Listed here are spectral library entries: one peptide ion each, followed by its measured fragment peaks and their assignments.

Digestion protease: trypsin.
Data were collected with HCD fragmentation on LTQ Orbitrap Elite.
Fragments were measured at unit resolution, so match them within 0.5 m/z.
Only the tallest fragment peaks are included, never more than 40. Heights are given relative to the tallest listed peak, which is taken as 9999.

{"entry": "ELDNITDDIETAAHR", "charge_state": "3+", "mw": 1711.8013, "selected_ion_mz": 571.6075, "x": [175.2, 197.1, 200.2, 215.2, 225.2, 230.1, 243.2, 298.2, 312.2, 332.1, 333.5, 340.2, 383.3, 399.4, 409.2, 427.2, 454.3, 455.2, 456.9, 514.5, 522.3, 554.1, 555.4, 556.4, 564.8, 565.4, 567.3, 621.3, 622.0, 669.7, 678.6, 684.4, 685.4, 727.6, 736.0, 797.5, 912.5, 1027.6, 1128.6, 1129.6], "y": [1682, 5844, 1612, 7138, 3000, 4787, 1606, 1329, 2352, 3061, 1402, 1824, 3457, 1789, 2759, 1950, 5732, 2424, 2054, 4318, 1990, 1394, 9462, 3349, 9999, 7831, 2093, 2719, 2661, 1349, 1803, 9120, 2729, 3105, 4509, 2561, 2114, 2612, 3789, 2269], "ion": ["y1", "", "", "a2", "b2-18", "", "b2", "", "y2", "", "", "b3-18", "y3", "y7^2", "", "", "y4", "", "y8^2", "y9^2", "", "", "y5", "y5 M+1", "y10^2", "", "b5-18", "y11^2 or b11-18^2", "", "", "y12^2", "y6", "y6 M+1", "", "y13^2", "y7", "y8", "y9", "y10", "y10 M+1"]}
Confidence: 0.99

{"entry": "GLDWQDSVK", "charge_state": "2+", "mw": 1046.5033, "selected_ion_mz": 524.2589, "x": [126.1, 129.1, 130.0, 136.1, 143.1, 144.1, 147.1, 159.2, 171.1, 199.3, 274.2, 284.1, 286.1, 301.1, 302.1, 307.2, 315.3, 333.1, 364.7, 381.7, 418.1, 419.9, 421.7, 439.4, 444.1, 448.4, 506.4, 515.3, 517.8, 526.3, 558.3, 559.3, 576.4, 577.3, 713.2, 762.4, 763.4, 877.5, 878.4, 923.5], "y": [1658, 878, 659, 560, 9999, 458, 1157, 1101, 3957, 699, 1045, 892, 947, 448, 664, 525, 472, 940, 614, 743, 546, 582, 454, 568, 696, 1761, 1055, 1481, 554, 604, 523, 1034, 2179, 723, 454, 3183, 1160, 8066, 3855, 3237], "ion": ["", "y1-18", "", "", "a2", "", "y1", "W immonium", "b2", "", "", "", "b3", "", "", "", "y3-18", "y3", "", "y6^2", "", "", "", "y7^2", "", "y4", "", "parent-18^2", "", "", "y5-18", "y5-17", "y5", "y5 M+1", "", "y6", "y6 M+1", "y7", "y7 M+1", ""]}
Confidence: 0.99

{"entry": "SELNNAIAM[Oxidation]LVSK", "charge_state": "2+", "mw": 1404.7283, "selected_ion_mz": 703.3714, "x": [126.1, 147.1, 171.1, 189.0, 199.2, 203.1, 217.1, 219.1, 234.0, 244.1, 267.1, 300.2, 335.4, 383.2, 402.8, 431.2, 464.3, 499.0, 504.0, 527.8, 541.1, 577.4, 578.2, 643.7, 648.4, 664.5, 665.3, 675.2, 685.4, 763.4, 777.5, 892.5, 893.6, 1005.5, 1006.7, 1076.7, 1106.7, 1107.6, 1207.7, 1208.7], "y": [1774, 1465, 9472, 3706, 2583, 1659, 4660, 2051, 1366, 1474, 1406, 2419, 1351, 2688, 1828, 1478, 3711, 1383, 1388, 1738, 1992, 2527, 1471, 1410, 4284, 4497, 1593, 2386, 1827, 5624, 4067, 9999, 3733, 3869, 2998, 1557, 4982, 1775, 7939, 3623], "ion": ["", "y1", "", "a2", "b2-18", "", "b2", "", "y2", "", "", "", "", "", "", "", "", "", "", "", "b5-17", "", "", "", "", "y6", "y6 M+1", "", "", "", "y7", "", "", "", "", "y10", "", "", "", ""]}
Confidence: 0.99

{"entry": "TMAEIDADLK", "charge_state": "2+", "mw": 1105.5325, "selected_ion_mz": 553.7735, "x": [119.2, 126.1, 129.1, 136.1, 147.0, 157.1, 199.2, 201.1, 205.1, 206.1, 215.1, 233.1, 260.2, 304.1, 371.1, 375.3, 415.1, 429.4, 433.2, 446.3, 450.4, 480.1, 496.8, 534.3, 544.2, 561.3, 611.3, 615.3, 668.5, 674.4, 712.0, 717.6, 803.4, 804.6, 870.5, 871.5, 874.5, 875.5, 935.1, 991.8], "y": [678, 870, 721, 725, 1130, 5746, 758, 1235, 8188, 646, 688, 3020, 1302, 936, 551, 920, 620, 599, 648, 1088, 623, 740, 847, 845, 1300, 1461, 726, 1110, 609, 2087, 1424, 715, 2330, 903, 2003, 602, 9999, 3122, 905, 567], "ion": ["", "", "y1-18", "", "y1", "", "", "", "a2", "", "b2-18", "b2", "y2", "b3", "", "y3", "b4-18", "", "b4", "y4", "", "", "", "", "", "y5", "", "", "", "y6", "", "", "y7", "y7 M+1", "", "", "y8", "y8 M+1", "", ""]}
Confidence: 0.99

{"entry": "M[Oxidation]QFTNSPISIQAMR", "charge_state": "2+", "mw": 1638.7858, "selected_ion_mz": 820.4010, "x": [165.1, 175.1, 212.0, 259.0, 276.1, 341.1, 342.1, 359.2, 360.3, 377.2, 423.2, 424.4, 483.3, 505.2, 506.2, 507.2, 513.2, 556.3, 615.1, 681.3, 705.3, 706.4, 725.1, 785.6, 812.0, 915.6, 916.6, 917.6, 1002.6, 1003.6, 1099.7, 1116.6, 1117.6, 1217.7, 1218.6, 1219.6, 1347.8, 1364.8, 1365.8, 1366.9], "y": [3969, 1104, 1688, 1837, 6181, 1021, 1318, 1174, 880, 1175, 5703, 917, 906, 2959, 1733, 993, 1014, 993, 1610, 1261, 3149, 1527, 1745, 907, 1539, 9999, 4489, 1787, 6113, 1927, 1042, 2837, 3542, 7992, 3176, 950, 1165, 4170, 4292, 981], "ion": ["", "y1", "", "b2-17", "b2", "", "", "y3-18", "", "y3", "b3", "", "", "y4", "", "", "", "", "", "", "y6", "y6 M+1", "", "", "", "y8", "y8 M+1", "", "y9", "y9 M+1", "", "y10", "b10-18", "y11", "y11 M+1", "", "y12-17", "y12", "y12 M+1", ""]}
Confidence: 0.99